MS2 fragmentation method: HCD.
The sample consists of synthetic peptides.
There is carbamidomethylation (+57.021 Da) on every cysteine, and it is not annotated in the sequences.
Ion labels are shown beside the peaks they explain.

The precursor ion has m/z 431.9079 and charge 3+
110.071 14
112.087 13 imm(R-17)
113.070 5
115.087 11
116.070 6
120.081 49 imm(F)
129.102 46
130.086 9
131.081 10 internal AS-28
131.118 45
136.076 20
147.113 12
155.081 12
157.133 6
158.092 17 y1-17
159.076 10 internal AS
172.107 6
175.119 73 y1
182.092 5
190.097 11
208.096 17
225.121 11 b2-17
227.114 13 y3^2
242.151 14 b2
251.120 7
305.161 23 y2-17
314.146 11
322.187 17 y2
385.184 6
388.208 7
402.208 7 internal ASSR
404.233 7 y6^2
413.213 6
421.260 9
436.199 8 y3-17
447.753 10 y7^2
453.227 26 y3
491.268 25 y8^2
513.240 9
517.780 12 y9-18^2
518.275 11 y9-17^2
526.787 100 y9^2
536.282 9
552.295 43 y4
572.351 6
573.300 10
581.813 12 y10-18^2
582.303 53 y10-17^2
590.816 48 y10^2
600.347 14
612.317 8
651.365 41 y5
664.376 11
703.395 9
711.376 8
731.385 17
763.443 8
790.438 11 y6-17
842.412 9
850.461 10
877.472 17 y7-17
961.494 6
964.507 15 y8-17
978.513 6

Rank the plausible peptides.
* LQASSRVVMFR [confident, 99%]